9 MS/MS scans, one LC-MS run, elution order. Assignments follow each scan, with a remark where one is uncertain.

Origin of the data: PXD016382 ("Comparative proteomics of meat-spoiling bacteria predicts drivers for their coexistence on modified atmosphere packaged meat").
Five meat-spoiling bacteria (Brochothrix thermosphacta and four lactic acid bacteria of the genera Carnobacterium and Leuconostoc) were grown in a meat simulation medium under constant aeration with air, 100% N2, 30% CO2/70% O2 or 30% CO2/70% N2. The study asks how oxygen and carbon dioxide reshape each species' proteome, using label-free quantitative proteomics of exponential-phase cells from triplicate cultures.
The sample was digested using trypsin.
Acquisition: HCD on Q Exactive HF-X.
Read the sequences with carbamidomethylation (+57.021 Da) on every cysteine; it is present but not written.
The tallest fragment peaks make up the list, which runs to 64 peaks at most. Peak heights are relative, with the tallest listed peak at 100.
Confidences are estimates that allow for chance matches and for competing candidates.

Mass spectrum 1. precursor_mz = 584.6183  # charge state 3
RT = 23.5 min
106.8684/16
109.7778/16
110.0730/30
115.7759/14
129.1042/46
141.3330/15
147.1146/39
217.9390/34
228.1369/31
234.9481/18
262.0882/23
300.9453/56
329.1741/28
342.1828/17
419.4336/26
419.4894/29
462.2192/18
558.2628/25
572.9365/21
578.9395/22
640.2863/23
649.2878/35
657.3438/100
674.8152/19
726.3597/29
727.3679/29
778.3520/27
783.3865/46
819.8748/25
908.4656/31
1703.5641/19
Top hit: LNNIHTSGHGGMEEQK [0.90]
Identified fragments:
106.8684/16 ?
109.7778/16 ?
110.0730/30 H immonium
115.7759/14 ?
129.1042/46 y1-H2O+
141.3330/15 ?
147.1146/39 y1+
217.9390/34 ?
228.1369/31 b2+
234.9481/18 ?
262.0882/23 ?
300.9453/56 ?
329.1741/28 ?
342.1828/17 b3+
419.4336/26 ?
419.4894/29 ?
462.2192/18 ?
558.2628/25 ?
572.9365/21 ?
578.9395/22 precursor-NH3+++
640.2863/23 y12-H2O++
649.2878/35 y12++
657.3438/100 ?
674.8152/19 b13++
726.3597/29 ?
727.3679/29 ?
778.3520/27 y7+
783.3865/46 ?
819.8748/25 y15++
908.4656/31 ?
1703.5641/19 ?

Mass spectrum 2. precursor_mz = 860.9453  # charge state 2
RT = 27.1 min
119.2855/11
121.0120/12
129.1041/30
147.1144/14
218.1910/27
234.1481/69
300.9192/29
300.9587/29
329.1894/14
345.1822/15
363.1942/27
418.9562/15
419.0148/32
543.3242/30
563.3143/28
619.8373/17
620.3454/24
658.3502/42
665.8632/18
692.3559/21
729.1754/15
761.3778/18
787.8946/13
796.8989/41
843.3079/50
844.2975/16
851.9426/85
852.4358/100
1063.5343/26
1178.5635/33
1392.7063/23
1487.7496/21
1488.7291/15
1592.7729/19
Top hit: KAETLDNKEESLESK [0.99]
Identified fragments:
119.2855/11 ?
121.0120/12 ?
129.1041/30 y1-H2O+
147.1144/14 y1+
218.1910/27 ?
234.1481/69 y2+
300.9192/29 ?
300.9587/29 ?
329.1894/14 b3+
345.1822/15 y3-H2O+
363.1942/27 y3+
418.9562/15 ?
419.0148/32 ?
543.3242/30 b5+
563.3143/28 y5+
619.8373/17 ?
620.3454/24 ?
658.3502/42 b6+
665.8632/18 ?
692.3559/21 y6+
729.1754/15 ?
761.3778/18 y13++
787.8946/13 b14++
796.8989/41 y14++
843.3079/50 ?
844.2975/16 ?
851.9426/85 precursor-H2O++
852.4358/100 precursor-NH3++
1063.5343/26 y9+
1178.5635/33 y10+
1392.7063/23 y12+
1487.7496/21 b13+
1488.7291/15 ?
1592.7729/19 y14+

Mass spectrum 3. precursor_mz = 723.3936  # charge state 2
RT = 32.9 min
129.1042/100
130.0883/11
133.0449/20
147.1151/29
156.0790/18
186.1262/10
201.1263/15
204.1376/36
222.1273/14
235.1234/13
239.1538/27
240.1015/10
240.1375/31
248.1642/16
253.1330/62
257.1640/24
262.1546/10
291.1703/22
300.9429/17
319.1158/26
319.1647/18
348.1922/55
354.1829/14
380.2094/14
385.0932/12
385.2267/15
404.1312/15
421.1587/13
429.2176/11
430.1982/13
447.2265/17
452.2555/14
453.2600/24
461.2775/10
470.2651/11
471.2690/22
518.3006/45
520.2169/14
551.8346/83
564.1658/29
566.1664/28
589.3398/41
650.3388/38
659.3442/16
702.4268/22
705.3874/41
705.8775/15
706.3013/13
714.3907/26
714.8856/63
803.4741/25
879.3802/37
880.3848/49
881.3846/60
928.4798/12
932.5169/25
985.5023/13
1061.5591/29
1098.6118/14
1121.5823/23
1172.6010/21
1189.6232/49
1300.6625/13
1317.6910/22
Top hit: KQQEETLAGLGSGK [0.99]
Identified fragments:
129.1042/100 y1-H2O+
130.0883/11 y1-NH3+
133.0449/20 ?
147.1151/29 y1+
156.0790/18 ?
186.1262/10 y2-H2O+
201.1263/15 ?
204.1376/36 y2+
222.1273/14 ?
235.1234/13 ?
239.1538/27 b2-H2O+
240.1015/10 ?
240.1375/31 b2-NH3+
248.1642/16 ?
253.1330/62 ?
257.1640/24 b2+
262.1546/10 ?
291.1703/22 y3+
300.9429/17 ?
319.1158/26 ?
319.1647/18 ?
348.1922/55 y4+
354.1829/14 ?
380.2094/14 ?
385.0932/12 ?
385.2267/15 b3+
404.1312/15 ?
421.1587/13 ?
429.2176/11 ?
430.1982/13 ?
447.2265/17 ?
452.2555/14 ?
453.2600/24 ?
461.2775/10 y5+
470.2651/11 ?
471.2690/22 ?
518.3006/45 y6+
520.2169/14 ?
551.8346/83 ?
564.1658/29 ?
566.1664/28 ?
589.3398/41 y7+
650.3388/38 b13++
659.3442/16 y13++
702.4268/22 y8+
705.3874/41 ?
705.8775/15 ?
706.3013/13 ?
714.3907/26 precursor-H2O++
714.8856/63 precursor-NH3++
803.4741/25 y9+
879.3802/37 ?
880.3848/49 ?
881.3846/60 ?
928.4798/12 b8+
932.5169/25 y10+
985.5023/13 b9+
1061.5591/29 y11+
1098.6118/14 ?
1121.5823/23 ?
1172.6010/21 y12-NH3+
1189.6232/49 y12+
1300.6625/13 y13-NH3+
1317.6910/22 y13+

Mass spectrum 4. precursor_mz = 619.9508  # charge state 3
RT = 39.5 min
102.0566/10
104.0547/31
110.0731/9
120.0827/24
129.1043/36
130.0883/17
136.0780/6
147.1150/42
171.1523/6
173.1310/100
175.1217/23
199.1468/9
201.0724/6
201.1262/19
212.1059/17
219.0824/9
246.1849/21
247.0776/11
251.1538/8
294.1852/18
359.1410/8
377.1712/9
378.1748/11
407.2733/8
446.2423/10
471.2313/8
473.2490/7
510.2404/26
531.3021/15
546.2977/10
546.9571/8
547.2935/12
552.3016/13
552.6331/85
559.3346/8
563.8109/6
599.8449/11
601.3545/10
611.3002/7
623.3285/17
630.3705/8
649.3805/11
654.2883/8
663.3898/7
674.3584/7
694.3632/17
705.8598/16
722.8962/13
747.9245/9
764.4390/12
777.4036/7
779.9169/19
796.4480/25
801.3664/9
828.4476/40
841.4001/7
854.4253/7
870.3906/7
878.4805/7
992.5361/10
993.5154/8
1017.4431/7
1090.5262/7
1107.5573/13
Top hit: SAGHSVDFSEM[Oxidation]ALTM[Oxidation]SR [0.90]
Identified fragments:
102.0566/10 E immonium
104.0547/31 M immonium
110.0731/9 H immonium
120.0827/24 F immonium
129.1043/36 ?
130.0883/17 ?
136.0780/6 ?
147.1150/42 ?
171.1523/6 ?
173.1310/100 ?
175.1217/23 y1+
199.1468/9 ?
201.0724/6 ?
201.1262/19 ?
212.1059/17 ?
219.0824/9 ?
246.1849/21 ?
247.0776/11 ?
251.1538/8 ?
294.1852/18 ?
359.1410/8 ?
377.1712/9 ?
378.1748/11 ?
407.2733/8 ?
446.2423/10 y4-CH4SO+
471.2313/8 ?
473.2490/7 ?
510.2404/26 y4+
531.3021/15 ?
546.2977/10 ?
546.9571/8 ?
547.2935/12 ?
552.3016/13 ?
552.6331/85 ?
559.3346/8 ?
563.8109/6 ?
599.8449/11 ?
601.3545/10 ?
611.3002/7 ?
623.3285/17 y5+
630.3705/8 ?
649.3805/11 ?
654.2883/8 b7+
663.3898/7 ?
674.3584/7 ?
694.3632/17 y6+
705.8598/16 ?
722.8962/13 ?
747.9245/9 ?
764.4390/12 ?
777.4036/7 y7-CH4SO+
779.9169/19 ?
796.4480/25 ?
801.3664/9 b8+
828.4476/40 ?
841.4001/7 y7+
854.4253/7 ?
870.3906/7 b9-H2O+
878.4805/7 ?
992.5361/10 ?
993.5154/8 ?
1017.4431/7 b10+
1090.5262/7 ?
1107.5573/13 ?

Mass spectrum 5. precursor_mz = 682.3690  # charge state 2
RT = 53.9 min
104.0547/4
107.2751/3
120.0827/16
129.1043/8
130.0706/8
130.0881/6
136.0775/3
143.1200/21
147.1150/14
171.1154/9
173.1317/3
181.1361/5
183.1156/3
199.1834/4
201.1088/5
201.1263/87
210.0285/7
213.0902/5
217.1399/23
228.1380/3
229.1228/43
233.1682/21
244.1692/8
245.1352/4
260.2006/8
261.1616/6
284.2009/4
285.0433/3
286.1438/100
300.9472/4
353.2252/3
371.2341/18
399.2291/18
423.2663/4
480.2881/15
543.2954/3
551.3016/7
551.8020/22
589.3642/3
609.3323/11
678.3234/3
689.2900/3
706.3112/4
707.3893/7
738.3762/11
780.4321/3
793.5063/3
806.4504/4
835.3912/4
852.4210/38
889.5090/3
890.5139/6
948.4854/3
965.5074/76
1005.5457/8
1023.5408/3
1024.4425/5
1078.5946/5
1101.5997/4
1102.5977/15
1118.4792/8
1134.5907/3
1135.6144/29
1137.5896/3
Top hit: DLGILNEEGYIK [0.99]
Identified fragments:
104.0547/4 ?
107.2751/3 ?
120.0827/16 ?
129.1043/8 y1-H2O+
130.0706/8 ?
130.0881/6 y1-NH3+
136.0775/3 Y immonium
143.1200/21 int LG-CO
147.1150/14 y1+
171.1154/9 int LG
173.1317/3 ?
181.1361/5 ?
183.1156/3 ?
199.1834/4 ?
201.1088/5 ?
201.1263/87 a2+
210.0285/7 ?
213.0902/5 ?
217.1399/23 ?
228.1380/3 int LN
229.1228/43 b2+
233.1682/21 ?
244.1692/8 ?
245.1352/4 ?
260.2006/8 y2+
261.1616/6 ?
284.2009/4 int LGI
285.0433/3 ?
286.1438/100 b3+
300.9472/4 ?
353.2252/3 ?
371.2341/18 a4+
399.2291/18 b4+
423.2663/4 y3+
480.2881/15 y4+
543.2954/3 ?
551.3016/7 ?
551.8020/22 ?
589.3642/3 ?
609.3323/11 y5+
678.3234/3 ?
689.2900/3 ?
706.3112/4 ?
707.3893/7 ?
738.3762/11 y6+
780.4321/3 ?
793.5063/3 ?
806.4504/4 ?
835.3912/4 y7-NH3+
852.4210/38 y7+
889.5090/3 ?
890.5139/6 ?
948.4854/3 y8-NH3+
965.5074/76 y8+
1005.5457/8 ?
1023.5408/3 ?
1024.4425/5 ?
1078.5946/5 y9+
1101.5997/4 ?
1102.5977/15 ?
1118.4792/8 ?
1134.5907/3 ?
1135.6144/29 y10+
1137.5896/3 ?

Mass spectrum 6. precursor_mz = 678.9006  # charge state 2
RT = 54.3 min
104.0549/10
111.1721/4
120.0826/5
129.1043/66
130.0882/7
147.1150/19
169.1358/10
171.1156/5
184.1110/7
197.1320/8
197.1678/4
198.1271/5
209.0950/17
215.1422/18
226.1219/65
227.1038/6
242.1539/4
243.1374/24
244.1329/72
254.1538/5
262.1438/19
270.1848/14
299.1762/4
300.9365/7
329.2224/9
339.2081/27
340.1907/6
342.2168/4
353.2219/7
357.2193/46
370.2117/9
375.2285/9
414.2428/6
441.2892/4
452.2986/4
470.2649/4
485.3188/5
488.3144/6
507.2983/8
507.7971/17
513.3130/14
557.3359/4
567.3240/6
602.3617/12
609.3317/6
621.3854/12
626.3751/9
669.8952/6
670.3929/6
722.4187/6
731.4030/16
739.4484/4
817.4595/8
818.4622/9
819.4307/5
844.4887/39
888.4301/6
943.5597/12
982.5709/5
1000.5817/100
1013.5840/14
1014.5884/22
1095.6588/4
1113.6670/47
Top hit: DKIGVIENLLDK [0.99]
Identified fragments:
104.0549/10 ?
111.1721/4 ?
120.0826/5 ?
129.1043/66 y1-H2O+
130.0882/7 y1-NH3+
147.1150/19 y1+
169.1358/10 ?
171.1156/5 int IG
184.1110/7 ?
197.1320/8 ?
197.1678/4 ?
198.1271/5 ?
209.0950/17 ?
215.1422/18 int IE-CO
226.1219/65 b2-H2O+
227.1038/6 b2-NH3+
242.1539/4 ?
243.1374/24 int IE
244.1329/72 b2+
254.1538/5 ?
262.1438/19 y2+
270.1848/14 int IGV
299.1762/4 ?
300.9365/7 ?
329.2224/9 a3+
339.2081/27 b3-H2O+
340.1907/6 b3-NH3+
342.2168/4 ?
353.2219/7 ?
357.2193/46 b3+
370.2117/9 ?
375.2285/9 y3+
414.2428/6 b4+
441.2892/4 ?
452.2986/4 ?
470.2649/4 int IENL
485.3188/5 a5+
488.3144/6 y4+
507.2983/8 ?
507.7971/17 ?
513.3130/14 b5+
557.3359/4 y10++
567.3240/6 ?
602.3617/12 y5+
609.3317/6 ?
621.3854/12 y11++
626.3751/9 ?
669.8952/6 precursor-H2O++
670.3929/6 precursor-NH3++
722.4187/6 ?
731.4030/16 y6+
739.4484/4 ?
817.4595/8 ?
818.4622/9 ?
819.4307/5 ?
844.4887/39 y7+
888.4301/6 ?
943.5597/12 y8+
982.5709/5 b9+
1000.5817/100 y9+
1013.5840/14 ?
1014.5884/22 ?
1095.6588/4 b10+
1113.6670/47 y10+

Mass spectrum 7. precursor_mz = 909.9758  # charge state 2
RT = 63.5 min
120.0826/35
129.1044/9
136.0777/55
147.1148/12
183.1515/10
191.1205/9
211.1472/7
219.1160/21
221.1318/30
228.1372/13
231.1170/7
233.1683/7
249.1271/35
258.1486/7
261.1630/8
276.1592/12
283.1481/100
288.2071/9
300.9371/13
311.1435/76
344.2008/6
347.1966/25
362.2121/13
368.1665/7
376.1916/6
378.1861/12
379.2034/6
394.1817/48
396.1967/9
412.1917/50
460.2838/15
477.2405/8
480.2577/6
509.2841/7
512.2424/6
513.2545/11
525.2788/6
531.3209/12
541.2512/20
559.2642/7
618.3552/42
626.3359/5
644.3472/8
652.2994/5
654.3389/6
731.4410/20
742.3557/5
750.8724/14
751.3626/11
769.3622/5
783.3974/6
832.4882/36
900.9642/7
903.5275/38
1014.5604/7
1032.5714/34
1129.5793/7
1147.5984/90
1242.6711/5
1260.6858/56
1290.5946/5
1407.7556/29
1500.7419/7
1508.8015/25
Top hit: YFTFLDEATISALAEK [0.99]
Identified fragments:
120.0826/35 F immonium
129.1044/9 y1-H2O+
136.0777/55 Y immonium
147.1148/12 y1+
183.1515/10 ?
191.1205/9 ?
211.1472/7 ?
219.1160/21 ?
221.1318/30 int FT-CO
228.1372/13 ?
231.1170/7 int FT-H2O
233.1683/7 int FL-CO
249.1271/35 int FT
258.1486/7 y2-H2O+
261.1630/8 int FL
276.1592/12 y2+
283.1481/100 a2+
288.2071/9 ?
300.9371/13 ?
311.1435/76 b2+
344.2008/6 int TFL-H2O
347.1966/25 y3+
362.2121/13 int TFL
368.1665/7 ?
376.1916/6 int FLD
378.1861/12 int FTF-H2O
379.2034/6 ?
394.1817/48 b3-H2O+
396.1967/9 int FTF
412.1917/50 b3+
460.2838/15 y4+
477.2405/8 int TFLD
480.2577/6 ?
509.2841/7 int FTFL
512.2424/6 ?
513.2545/11 ?
525.2788/6 ?
531.3209/12 y5+
541.2512/20 b4-H2O+
559.2642/7 b4+
618.3552/42 y6+
626.3359/5 ?
644.3472/8 ?
652.2994/5 ?
654.3389/6 b5-H2O+
731.4410/20 y7+
742.3557/5 ?
750.8724/14 ?
751.3626/11 ?
769.3622/5 b6-H2O+
783.3974/6 ?
832.4882/36 y8+
900.9642/7 precursor-H2O++
903.5275/38 y9+
1014.5604/7 y10-H2O+
1032.5714/34 y10+
1129.5793/7 y11-H2O+
1147.5984/90 y11+
1242.6711/5 y12-H2O+
1260.6858/56 y12+
1290.5946/5 ?
1407.7556/29 y13+
1500.7419/7 ?
1508.8015/25 y14+

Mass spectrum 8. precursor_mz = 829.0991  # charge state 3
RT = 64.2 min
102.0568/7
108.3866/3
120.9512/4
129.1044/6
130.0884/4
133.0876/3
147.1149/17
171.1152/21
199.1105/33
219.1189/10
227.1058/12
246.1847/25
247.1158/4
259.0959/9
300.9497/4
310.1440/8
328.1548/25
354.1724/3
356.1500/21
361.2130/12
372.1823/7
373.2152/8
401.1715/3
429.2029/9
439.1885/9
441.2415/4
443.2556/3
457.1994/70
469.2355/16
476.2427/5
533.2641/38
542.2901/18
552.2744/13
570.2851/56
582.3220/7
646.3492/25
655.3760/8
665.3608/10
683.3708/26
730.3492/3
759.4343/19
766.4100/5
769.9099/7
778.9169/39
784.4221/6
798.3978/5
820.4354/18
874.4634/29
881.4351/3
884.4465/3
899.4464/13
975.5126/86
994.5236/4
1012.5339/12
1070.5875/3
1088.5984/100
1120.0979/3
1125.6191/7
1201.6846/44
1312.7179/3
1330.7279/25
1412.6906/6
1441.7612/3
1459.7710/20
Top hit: M[Oxidation]VNAGALFAEFHALLPADEVPEK [0.60]
Identified fragments:
102.0568/7 ?
108.3866/3 ?
120.9512/4 ?
129.1044/6 ?
130.0884/4 y1-NH3+
133.0876/3 ?
147.1149/17 y1+
171.1152/21 ?
199.1105/33 ?
219.1189/10 a2+
227.1058/12 ?
246.1847/25 ?
247.1158/4 b2+
259.0959/9 ?
300.9497/4 ?
310.1440/8 ?
328.1548/25 ?
354.1724/3 ?
356.1500/21 ?
361.2130/12 ?
372.1823/7 ?
373.2152/8 y3+
401.1715/3 ?
429.2029/9 ?
439.1885/9 ?
441.2415/4 ?
443.2556/3 ?
457.1994/70 ?
469.2355/16 ?
476.2427/5 ?
533.2641/38 ?
542.2901/18 ?
552.2744/13 ?
570.2851/56 ?
582.3220/7 y11-H2O++
646.3492/25 ?
655.3760/8 ?
665.3608/10 ?
683.3708/26 ?
730.3492/3 ?
759.4343/19 ?
766.4100/5 ?
769.9099/7 ?
778.9169/39 ?
784.4221/6 ?
798.3978/5 ?
820.4354/18 ?
874.4634/29 ?
881.4351/3 ?
884.4465/3 y8+
899.4464/13 ?
975.5126/86 ?
994.5236/4 ?
1012.5339/12 ?
1070.5875/3 ?
1088.5984/100 ?
1120.0979/3 ?
1125.6191/7 ?
1201.6846/44 ?
1312.7179/3 ?
1330.7279/25 ?
1412.6906/6 ?
1441.7612/3 ?
1459.7710/20 ?

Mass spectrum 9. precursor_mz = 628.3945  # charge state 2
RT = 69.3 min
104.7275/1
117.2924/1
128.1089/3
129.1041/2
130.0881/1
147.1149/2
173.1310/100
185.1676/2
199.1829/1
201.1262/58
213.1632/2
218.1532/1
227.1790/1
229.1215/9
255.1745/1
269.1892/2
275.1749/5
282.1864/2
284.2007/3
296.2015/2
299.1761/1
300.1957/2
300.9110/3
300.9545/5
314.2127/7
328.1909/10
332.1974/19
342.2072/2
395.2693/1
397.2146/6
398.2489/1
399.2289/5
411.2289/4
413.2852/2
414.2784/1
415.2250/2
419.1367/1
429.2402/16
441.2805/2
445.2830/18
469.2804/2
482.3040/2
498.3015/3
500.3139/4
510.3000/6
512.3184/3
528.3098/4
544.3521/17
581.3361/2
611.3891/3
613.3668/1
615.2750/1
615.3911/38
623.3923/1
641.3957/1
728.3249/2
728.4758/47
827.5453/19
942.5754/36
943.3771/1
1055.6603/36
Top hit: SILDVLAVIGGAK [0.99]
Identified fragments:
104.7275/1 ?
117.2924/1 ?
128.1089/3 ?
129.1041/2 y1-H2O+
130.0881/1 y1-NH3+
147.1149/2 y1+
173.1310/100 a2+
185.1676/2 int VL-CO
199.1829/1 int IL-CO
201.1262/58 b2+
213.1632/2 int VL
218.1532/1 y2+
227.1790/1 int IL
229.1215/9 int LD
255.1745/1 ?
269.1892/2 ?
275.1749/5 y3+
282.1864/2 ?
284.2007/3 int VLA
296.2015/2 b3-H2O+
299.1761/1 int IGGA
300.1957/2 ?
300.9110/3 ?
300.9545/5 ?
314.2127/7 b3+
328.1909/10 int LDV
332.1974/19 y4+
342.2072/2 int ILD
395.2693/1 ?
397.2146/6 ?
398.2489/1 ?
399.2289/5 int DVLA
411.2289/4 b4-H2O+
413.2852/2 ?
414.2784/1 y9++
415.2250/2 ?
419.1367/1 ?
429.2402/16 b4+
441.2805/2 ?
445.2830/18 y5+
469.2804/2 ?
482.3040/2 ?
498.3015/3 ?
500.3139/4 a5+
510.3000/6 b5-H2O+
512.3184/3 ?
528.3098/4 b5+
544.3521/17 y6+
581.3361/2 ?
611.3891/3 ?
613.3668/1 ?
615.2750/1 ?
615.3911/38 y7+
623.3923/1 ?
641.3957/1 b6+
728.3249/2 ?
728.4758/47 y8+
827.5453/19 y9+
942.5754/36 y10+
943.3771/1 ?
1055.6603/36 y11+